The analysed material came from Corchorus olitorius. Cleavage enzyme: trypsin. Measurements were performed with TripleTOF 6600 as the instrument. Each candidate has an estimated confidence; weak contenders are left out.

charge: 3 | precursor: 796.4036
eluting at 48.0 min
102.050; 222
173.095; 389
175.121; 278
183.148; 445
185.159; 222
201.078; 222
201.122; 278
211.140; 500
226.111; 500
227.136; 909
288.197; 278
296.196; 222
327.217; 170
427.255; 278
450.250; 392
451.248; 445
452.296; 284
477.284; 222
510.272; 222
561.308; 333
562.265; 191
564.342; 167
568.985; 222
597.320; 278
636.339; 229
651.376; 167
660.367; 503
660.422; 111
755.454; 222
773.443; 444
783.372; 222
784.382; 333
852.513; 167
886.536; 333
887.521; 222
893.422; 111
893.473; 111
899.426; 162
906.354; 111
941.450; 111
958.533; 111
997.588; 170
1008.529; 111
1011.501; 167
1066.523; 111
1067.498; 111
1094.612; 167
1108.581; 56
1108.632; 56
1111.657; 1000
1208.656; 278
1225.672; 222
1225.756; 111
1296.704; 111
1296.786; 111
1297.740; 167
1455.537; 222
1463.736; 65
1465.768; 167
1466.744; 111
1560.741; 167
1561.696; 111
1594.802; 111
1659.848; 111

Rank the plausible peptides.
- (+42.01)-ALVTTAEVC(+45.99)DANPQLIVSGELR 0.99

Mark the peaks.
y(1) +R	175.121
y(5)	561.308
y(6) +V	660.367
y(7) +I	773.443
y(8) +L	886.536
y(10) +PQ	1111.657
y(11) +N	1225.672
y(12) +A	1296.704
y(14) +C(+45.99)D	1560.741
y(15) +V	1659.848
b(2) +(+42.01)-AL	227.136
b(4) +VT	427.255
y(7)-H2O	755.454
y(10)-NH3	1094.612
y(11)-NH3	1208.656

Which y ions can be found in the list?
y1, y5, y6, y7, y8, y10, y11, y12, y14 and y15.

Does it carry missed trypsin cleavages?
Missed sites: 0.

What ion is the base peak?
What appears at m/z 1111.657 is y(10), namely the last 10 residues (PQLIVSGELR), charge 1+.

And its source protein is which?
4-hydroxy-4-methyl-2-oxoglutarate aldolase (COLO4_38015, A0A1R3FXG5), residues 2 to 23.